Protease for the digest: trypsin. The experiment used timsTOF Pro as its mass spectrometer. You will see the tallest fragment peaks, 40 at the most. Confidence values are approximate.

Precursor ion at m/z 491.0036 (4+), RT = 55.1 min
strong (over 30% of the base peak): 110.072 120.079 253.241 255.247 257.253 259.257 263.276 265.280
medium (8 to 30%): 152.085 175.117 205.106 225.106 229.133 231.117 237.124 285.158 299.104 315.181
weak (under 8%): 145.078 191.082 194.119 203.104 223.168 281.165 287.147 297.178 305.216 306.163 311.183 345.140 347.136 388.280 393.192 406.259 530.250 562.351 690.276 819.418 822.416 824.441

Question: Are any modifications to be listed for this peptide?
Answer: Yes, this peptide has a TMTpro tag on the N-terminus, a TMTpro tag on K2 and carbamidomethylation on C6.

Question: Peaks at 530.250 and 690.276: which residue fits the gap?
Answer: Gap 160.026: cysteine (C) with carbamidomethylation, residue mass 160.031.

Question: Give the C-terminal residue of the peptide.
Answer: R = arginine.

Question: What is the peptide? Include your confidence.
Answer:
1. [+304.2071]-EK[+304.2071]EFEC[+57.0215]HSMR: 99%

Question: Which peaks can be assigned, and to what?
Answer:
m/z 110.072: imm. H
m/z 120.079: imm. F
m/z 175.117: y1
m/z 305.216: intact tag
m/z 306.163: y2
m/z 393.192: y3
m/z 406.259: a1
m/z 530.250: y4
m/z 690.276: y5
m/z 819.418: b8-H2O^2

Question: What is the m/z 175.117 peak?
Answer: The ion observed at m/z 175.117 is y1. It represents the last residue (R), charge 1+.

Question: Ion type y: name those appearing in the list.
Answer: y1, y2, y3, y4 and y5.

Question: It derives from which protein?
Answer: Thyroid hormone receptor interactor 11 (Trip11, A0A8C2LRS5), residues 1493 to 1502 (not unique: other genes encoding it, 1).